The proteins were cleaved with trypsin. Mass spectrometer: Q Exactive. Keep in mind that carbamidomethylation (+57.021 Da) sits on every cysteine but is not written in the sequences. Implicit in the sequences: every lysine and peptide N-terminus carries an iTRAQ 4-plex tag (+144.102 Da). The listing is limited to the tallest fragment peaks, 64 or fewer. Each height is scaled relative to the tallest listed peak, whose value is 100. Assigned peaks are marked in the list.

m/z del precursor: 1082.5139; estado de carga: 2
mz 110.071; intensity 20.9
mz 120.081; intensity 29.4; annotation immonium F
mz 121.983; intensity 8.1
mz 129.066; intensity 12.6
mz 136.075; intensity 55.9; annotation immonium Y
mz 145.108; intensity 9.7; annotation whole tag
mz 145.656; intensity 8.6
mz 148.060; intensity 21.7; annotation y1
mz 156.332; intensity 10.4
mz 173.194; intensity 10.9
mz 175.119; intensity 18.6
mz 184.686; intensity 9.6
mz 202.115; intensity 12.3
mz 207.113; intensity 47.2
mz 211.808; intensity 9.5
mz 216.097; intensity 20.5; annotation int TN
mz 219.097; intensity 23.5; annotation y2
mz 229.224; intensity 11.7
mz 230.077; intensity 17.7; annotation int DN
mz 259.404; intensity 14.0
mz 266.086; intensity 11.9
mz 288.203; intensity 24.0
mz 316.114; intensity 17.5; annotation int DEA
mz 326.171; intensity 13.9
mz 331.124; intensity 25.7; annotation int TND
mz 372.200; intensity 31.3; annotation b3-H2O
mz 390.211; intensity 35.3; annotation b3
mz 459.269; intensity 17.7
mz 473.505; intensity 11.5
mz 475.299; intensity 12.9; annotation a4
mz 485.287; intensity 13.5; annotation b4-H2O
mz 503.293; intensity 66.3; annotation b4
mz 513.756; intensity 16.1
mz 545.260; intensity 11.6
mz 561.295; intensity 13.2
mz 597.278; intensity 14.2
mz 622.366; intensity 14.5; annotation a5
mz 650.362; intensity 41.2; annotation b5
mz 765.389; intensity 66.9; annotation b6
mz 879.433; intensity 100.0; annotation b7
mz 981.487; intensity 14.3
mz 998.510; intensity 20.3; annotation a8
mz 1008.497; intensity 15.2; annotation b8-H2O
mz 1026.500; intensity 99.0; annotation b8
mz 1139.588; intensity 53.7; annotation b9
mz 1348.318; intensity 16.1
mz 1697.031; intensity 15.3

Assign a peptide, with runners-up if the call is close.
* SGTIFDNFLITNDEAYAE: confident

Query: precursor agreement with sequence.
A theoretical m/z of 1082.5138 puts the error at +0.1 ppm.